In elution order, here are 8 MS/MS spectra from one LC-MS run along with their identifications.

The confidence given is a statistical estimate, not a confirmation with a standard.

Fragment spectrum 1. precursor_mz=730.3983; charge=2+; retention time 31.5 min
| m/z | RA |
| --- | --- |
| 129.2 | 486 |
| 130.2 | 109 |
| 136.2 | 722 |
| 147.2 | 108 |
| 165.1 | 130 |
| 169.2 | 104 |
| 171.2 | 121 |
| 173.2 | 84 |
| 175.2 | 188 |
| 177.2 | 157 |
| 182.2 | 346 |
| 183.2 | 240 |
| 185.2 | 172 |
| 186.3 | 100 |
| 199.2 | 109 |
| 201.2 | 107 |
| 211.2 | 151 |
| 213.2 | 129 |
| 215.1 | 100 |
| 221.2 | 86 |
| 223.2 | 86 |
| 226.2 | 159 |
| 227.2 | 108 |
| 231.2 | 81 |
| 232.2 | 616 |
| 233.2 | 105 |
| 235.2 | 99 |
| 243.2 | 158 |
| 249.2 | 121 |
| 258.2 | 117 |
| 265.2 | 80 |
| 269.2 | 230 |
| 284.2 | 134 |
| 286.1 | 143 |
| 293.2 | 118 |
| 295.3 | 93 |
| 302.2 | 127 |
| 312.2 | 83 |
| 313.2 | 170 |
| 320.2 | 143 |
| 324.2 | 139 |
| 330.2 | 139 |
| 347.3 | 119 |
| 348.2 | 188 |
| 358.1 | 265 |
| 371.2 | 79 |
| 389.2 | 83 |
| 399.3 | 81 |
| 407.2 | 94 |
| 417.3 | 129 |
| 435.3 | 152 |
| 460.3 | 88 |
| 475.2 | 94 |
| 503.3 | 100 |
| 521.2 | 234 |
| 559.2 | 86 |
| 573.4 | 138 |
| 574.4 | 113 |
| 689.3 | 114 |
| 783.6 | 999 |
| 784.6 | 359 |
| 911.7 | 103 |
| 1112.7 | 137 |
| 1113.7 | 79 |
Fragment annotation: y1 175.2 | y2 232.2 | y3 347.3 | y4 460.3 | y5 573.4 | y7 783.6 | y8 911.7 | y10 1112.7 | b2 201.2 | b3 348.2 | b4 435.3 | b10 1113.7 | y2-NH3 215.1 | b4-H2O 417.3 | a2 173.2 | a3 320.2 | a4 407.2 | b3-H2O or y3-NH3 330.2 | y7 13C 784.6
Potential peptides:
  (ac)-TGFSNKPILIDGR (confident)
Calculated mass: 1458.7831 Da
Precursor error: -0.7 ppm
Protein match: Large ribosomal subunit protein uL13 (551418, A0A7M7R9C5)
Protein positions: 2-14
Observed mass: 1458.782 Da
Order not fixed by the main ion series: T1-G2, P7-I8

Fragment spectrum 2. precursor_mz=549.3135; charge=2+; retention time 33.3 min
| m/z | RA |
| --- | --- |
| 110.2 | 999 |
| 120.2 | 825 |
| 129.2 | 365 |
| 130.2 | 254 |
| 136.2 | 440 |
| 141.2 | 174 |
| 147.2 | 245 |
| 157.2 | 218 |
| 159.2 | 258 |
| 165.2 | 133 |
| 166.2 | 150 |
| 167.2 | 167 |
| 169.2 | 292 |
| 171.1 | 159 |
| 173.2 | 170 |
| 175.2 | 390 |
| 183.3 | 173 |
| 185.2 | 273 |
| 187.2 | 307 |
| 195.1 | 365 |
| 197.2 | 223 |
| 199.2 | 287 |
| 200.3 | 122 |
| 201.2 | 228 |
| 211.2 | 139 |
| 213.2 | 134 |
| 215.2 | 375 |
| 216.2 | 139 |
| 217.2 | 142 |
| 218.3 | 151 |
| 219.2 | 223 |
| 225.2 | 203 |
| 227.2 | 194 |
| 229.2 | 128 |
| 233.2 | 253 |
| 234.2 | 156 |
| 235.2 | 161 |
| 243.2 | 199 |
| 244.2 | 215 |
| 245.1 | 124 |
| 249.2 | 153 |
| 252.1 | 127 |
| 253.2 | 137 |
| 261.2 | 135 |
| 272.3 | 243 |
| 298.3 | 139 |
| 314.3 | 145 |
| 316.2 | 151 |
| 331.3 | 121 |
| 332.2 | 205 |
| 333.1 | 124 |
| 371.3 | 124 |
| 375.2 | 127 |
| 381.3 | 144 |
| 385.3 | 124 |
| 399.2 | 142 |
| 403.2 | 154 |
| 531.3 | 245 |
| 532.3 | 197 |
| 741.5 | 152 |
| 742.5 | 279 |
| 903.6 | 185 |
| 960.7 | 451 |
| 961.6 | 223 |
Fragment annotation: y1 175.2 | y8 903.6 | y9 960.7 | b2 195.1 | b3 252.1 | b4 399.2 | y1-H2O 157.2 | b4-H2O 381.3 | a2 167.2 | a4 371.3 | imm. F 120.2 | y9 13C 961.6
Potential peptides:
  HGGFLGILQR (confident)
Calculated mass: 1096.6142 Da
Precursor error: -1.6 ppm
Protein match: Glycerol-3-phosphate acyltransferase 4 isoform X1 (409270, A0A7M7R5Y8)
Protein positions: 395-404
Observed mass: 1096.612 Da
Order not fixed by the main ion series: L5-Q9

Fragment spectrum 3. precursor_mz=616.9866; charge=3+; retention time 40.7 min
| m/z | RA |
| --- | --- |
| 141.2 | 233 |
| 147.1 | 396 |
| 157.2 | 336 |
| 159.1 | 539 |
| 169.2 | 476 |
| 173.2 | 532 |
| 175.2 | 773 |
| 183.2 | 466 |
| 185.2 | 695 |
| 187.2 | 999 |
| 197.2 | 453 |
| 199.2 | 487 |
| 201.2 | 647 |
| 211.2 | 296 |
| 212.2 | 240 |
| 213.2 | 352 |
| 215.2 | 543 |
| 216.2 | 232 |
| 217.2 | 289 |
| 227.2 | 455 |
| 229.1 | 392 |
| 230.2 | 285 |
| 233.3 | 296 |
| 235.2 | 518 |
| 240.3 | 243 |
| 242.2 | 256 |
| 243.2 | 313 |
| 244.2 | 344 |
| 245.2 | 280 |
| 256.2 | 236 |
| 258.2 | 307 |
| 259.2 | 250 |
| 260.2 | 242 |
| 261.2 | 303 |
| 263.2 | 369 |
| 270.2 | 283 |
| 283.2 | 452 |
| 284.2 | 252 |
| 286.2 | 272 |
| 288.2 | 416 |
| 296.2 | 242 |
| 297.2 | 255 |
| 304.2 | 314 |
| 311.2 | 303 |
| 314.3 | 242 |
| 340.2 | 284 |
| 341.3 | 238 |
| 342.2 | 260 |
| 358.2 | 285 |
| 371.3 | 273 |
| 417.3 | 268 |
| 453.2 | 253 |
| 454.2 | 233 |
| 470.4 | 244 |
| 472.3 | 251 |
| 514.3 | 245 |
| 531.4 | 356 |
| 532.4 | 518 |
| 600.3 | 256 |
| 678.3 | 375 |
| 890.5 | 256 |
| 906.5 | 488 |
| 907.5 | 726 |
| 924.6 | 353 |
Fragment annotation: y1 175.2 | y2 304.2 | y3 417.3 | y4 531.4 | y5 678.3 | y7 906.5 | b2 215.2 | b3 314.3 | b9^2 472.3 | y1-H2O 157.2 | b2-H2O 197.2 | b3-H2O 296.2 | b5-H2O 470.4 | a2 187.2 | y2-H2O or a3 286.2
Potential peptides:
  ITVSSINDINNFNLER (confident)
Calculated mass: 1847.9377 Da
Precursor error: +0.1 ppm
Protein match: Insulin-like growth factor 2 mRNA-binding protein 1 isoform X1 (LOC410398, A0A7M7SRB1)
Protein positions: 300-315
Observed mass: 1847.938 Da
Order not fixed by the main ion series: I1-T2, S4-I9

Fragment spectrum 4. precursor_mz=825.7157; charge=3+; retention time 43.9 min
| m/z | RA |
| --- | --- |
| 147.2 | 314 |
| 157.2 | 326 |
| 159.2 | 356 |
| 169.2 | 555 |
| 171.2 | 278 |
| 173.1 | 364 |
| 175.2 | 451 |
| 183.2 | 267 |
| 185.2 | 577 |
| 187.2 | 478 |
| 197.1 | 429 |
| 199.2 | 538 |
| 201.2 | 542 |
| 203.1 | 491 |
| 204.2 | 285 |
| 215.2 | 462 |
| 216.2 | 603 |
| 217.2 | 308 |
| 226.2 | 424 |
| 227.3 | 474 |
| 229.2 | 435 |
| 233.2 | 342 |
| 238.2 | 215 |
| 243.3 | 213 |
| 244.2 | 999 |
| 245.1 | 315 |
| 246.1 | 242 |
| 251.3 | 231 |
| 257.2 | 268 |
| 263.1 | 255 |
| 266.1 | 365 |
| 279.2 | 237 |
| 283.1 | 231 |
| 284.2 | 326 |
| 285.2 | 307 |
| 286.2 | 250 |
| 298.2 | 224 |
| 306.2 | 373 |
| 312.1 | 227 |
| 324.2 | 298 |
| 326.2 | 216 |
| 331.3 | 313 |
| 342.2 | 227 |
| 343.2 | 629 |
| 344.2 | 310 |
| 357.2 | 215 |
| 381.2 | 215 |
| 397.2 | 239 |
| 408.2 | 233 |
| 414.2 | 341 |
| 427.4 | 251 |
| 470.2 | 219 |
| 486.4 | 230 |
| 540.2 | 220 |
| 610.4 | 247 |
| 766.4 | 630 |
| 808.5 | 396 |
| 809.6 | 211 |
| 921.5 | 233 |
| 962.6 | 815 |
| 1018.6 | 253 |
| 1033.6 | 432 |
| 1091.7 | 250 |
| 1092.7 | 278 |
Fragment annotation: y1 175.2 | y2 306.2 | y6 766.4 | y8 962.6 | y9 1033.6 | b2 244.2 | b3 343.2 | b5^2 279.2 | y1-H2O 157.2 | b2-H2O 226.2 | b3-NH3 326.2 | a2 216.2
Potential peptides:
  NEVTLEFHQNDDAPVSLMEMR (probable)
Calculated mass: 2474.1206 Da
Precursor error: +1.9 ppm
Protein match: FACT complex subunit SSRP1 (726058, A0A7M7FYU6)
Protein positions: 143-163
Observed mass: 2474.125 Da
Order not fixed by the main ion series: N1-E2, T4-L5, E6-D12, P14-V15, S16-E19

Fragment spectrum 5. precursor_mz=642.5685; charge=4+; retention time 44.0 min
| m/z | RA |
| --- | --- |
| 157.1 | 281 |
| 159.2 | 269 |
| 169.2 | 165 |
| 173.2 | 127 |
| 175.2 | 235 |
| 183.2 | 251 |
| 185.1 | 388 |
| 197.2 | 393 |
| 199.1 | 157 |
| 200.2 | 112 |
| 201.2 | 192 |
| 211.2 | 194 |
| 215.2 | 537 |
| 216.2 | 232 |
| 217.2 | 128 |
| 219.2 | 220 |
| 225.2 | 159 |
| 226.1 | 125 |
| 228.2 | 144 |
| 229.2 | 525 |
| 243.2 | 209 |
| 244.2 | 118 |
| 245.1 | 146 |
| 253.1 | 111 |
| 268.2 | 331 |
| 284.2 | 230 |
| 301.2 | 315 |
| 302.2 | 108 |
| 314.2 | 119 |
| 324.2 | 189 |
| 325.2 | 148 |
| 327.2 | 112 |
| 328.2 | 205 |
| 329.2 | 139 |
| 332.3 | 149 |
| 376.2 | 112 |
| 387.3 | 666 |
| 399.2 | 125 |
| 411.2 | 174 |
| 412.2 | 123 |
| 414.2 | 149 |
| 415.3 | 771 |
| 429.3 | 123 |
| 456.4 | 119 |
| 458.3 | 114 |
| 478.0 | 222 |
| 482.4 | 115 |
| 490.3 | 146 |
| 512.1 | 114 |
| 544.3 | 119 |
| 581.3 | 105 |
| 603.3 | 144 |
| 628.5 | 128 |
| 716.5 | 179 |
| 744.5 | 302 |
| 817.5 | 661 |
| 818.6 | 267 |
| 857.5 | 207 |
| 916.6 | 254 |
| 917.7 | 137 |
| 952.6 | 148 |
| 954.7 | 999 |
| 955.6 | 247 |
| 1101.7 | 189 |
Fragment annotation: y1 175.2 | y3 490.3 | y4 603.3 | y5 716.5 | y6 817.5 | y7 916.6 | b2 243.2 | y1-H2O 157.1 | b2-H2O 225.2 | b3-H2O 324.2 | a2 215.2 | a3 314.2 | imm. W 159.2 | y6 13C 818.6 | y7 13C 917.7
Potential peptides:
  ELVAGSHELGQDYDHVTLLWER (probable)
Calculated mass: 2566.2452 Da
Precursor error: -0.1 ppm
Observed mass: 2566.245 Da
Order not fixed by the main ion series: E1-L2, V3-H15, W20-E21

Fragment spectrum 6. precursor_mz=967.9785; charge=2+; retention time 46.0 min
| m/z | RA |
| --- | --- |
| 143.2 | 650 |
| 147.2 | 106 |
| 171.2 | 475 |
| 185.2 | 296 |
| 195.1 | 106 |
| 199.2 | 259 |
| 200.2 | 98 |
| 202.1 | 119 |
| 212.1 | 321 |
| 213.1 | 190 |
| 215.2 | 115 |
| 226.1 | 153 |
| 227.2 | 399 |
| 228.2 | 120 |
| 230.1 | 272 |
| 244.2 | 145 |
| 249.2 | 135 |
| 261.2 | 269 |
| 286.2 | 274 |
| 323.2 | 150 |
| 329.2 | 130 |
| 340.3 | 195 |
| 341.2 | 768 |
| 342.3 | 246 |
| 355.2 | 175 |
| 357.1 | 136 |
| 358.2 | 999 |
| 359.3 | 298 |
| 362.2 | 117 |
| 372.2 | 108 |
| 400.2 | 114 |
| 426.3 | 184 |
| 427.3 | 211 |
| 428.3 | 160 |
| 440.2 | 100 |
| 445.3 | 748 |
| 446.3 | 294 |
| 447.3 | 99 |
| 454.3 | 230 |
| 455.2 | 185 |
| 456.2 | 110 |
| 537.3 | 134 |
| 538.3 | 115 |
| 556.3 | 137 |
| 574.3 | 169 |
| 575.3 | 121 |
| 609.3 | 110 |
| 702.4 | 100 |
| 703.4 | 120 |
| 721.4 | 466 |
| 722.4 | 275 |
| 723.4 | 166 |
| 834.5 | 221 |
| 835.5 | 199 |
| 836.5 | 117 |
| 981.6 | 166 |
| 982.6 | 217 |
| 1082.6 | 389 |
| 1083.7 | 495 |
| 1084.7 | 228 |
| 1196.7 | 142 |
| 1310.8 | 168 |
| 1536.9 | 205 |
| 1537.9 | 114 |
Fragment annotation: y1 147.2 | y2 261.2 | y3 358.2 | y4 445.3 | y5 574.3 | y6 721.4 | y7 834.5 | y8 981.6 | y9 1082.6 | b2 171.2 | b3 286.2 | b4 400.2 | y2-NH3 244.2 | y3-H2O 340.3 | y3-NH3 341.2 | y4-H2O 427.3 | y5-H2O 556.3 | y6-H2O 703.4 | b6-NH3 609.3 | b11-H2O 1196.7 | a2 143.2 | a4 372.2 | y3 13C 359.3 | y4 13C 446.3
Potential peptides:
  AVDNPENITFIFESPNK (confident)
Calculated mass: 1933.9422 Da
Precursor error: +0.1 ppm
Protein match: DNA sliding clamp PCNA (727275, A0A7M7G2W6)
Protein positions: 92-108
Observed mass: 1933.942 Da
Order not fixed by the main ion series: A1-V2, P5-I8

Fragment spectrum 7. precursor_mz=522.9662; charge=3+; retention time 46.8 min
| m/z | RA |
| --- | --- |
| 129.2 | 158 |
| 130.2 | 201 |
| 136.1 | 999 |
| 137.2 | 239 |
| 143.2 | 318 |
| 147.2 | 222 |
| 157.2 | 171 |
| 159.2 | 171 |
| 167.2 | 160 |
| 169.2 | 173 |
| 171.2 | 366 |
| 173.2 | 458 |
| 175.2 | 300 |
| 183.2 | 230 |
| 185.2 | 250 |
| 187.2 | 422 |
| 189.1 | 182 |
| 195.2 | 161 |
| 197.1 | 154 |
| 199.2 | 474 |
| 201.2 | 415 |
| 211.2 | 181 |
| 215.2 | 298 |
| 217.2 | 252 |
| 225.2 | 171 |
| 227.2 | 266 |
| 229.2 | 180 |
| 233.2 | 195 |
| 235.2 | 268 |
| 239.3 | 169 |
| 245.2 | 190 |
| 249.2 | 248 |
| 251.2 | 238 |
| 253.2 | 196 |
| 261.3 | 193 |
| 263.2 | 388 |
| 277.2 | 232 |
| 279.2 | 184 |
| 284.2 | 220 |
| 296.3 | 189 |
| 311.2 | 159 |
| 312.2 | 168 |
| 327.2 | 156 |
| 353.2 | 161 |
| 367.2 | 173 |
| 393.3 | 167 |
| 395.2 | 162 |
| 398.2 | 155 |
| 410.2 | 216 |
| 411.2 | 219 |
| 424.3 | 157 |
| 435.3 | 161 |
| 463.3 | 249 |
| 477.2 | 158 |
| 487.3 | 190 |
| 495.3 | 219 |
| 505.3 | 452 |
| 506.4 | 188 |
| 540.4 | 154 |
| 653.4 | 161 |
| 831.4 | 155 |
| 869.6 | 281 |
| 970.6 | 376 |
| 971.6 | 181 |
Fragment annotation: y1 175.2 | y3 411.2 | y4 540.4 | y5 653.4 | y7 869.6 | y7^2 435.3 | y8 970.6 | b2 171.2 | b3 284.2 | b4^2 199.2 | y1-H2O 157.2 | b10-H2O^2 505.3 | a2 143.2 | b8^2 or y3-H2O 393.3 | y8 13C 971.6
Potential peptides:
  VAILSITSELEHVR (confident)
Calculated mass: 1565.8777 Da
Precursor error: -0.6 ppm
Protein match: Small subunit processome component 20 homolog (LOC100577763, A0A7M7MKQ3)
Protein positions: 2260-2273
Observed mass: 1565.877 Da
Order not fixed by the main ion series: V1-A2, S5-I6, S8-E9, H12-V13

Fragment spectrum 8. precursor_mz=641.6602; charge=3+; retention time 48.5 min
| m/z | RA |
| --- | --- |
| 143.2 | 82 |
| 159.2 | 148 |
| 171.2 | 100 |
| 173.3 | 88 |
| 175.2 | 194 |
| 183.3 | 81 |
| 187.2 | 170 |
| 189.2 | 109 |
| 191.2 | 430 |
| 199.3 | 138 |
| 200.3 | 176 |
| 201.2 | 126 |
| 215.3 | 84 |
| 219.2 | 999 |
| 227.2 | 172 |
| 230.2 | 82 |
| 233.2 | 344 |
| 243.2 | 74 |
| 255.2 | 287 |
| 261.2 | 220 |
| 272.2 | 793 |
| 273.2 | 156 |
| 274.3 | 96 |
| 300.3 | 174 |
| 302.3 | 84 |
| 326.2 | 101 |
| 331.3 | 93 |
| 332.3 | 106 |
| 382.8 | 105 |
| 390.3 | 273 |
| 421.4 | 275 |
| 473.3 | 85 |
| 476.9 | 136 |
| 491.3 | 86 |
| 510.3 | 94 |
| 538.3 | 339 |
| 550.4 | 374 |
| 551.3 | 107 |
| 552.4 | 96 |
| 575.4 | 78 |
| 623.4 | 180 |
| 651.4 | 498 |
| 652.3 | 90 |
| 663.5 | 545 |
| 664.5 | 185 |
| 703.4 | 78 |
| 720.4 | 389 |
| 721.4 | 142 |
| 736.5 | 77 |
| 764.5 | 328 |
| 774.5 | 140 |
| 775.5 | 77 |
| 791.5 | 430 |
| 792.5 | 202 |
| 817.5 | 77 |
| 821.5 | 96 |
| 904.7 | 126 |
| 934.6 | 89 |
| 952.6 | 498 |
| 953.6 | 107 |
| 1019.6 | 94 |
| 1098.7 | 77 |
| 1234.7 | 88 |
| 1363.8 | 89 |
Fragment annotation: y1 175.2 | y2 274.3 | y3 421.4 | y4 550.4 | y5 663.5 | y5^2 332.3 | y6 791.5 | y7 904.7 | y10 1234.7 | y11 1363.8 | b2 300.3 | b3^2 199.3 | y6-NH3 774.5 | a2 272.2 | b8^2 or y8^2 510.3 | b8 or y8 1019.6 | imm. W 159.2 | y4 13C 551.3 | y5 13C 664.5 | y6-NH3 13C 775.5 | y6 13C 792.5
Potential peptides:
  WIPYETNDLQLEFVR (confident)
Calculated mass: 1921.9574 Da
Precursor error: +0.7 ppm
Protein match: Dolichyl-diphosphooligosaccharide--protein glycosyltransferase 48 kDa subunit (552051, A0A7M7IM62)
Protein positions: 320-334
Observed mass: 1921.959 Da
Order not fixed by the main ion series: W1-I2, T6-D8

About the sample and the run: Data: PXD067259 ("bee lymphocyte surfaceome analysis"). The sample originates from Apis mellifera. Experimental condition: material: hemocytes; extract: cell-surface tryptic shaving peptides. Digestion protease: trypsin. The mass spectrometer used was Orbitrap Exploris 240, with HCD as the fragmentation method. Fragment tolerance: 0.5 m/z.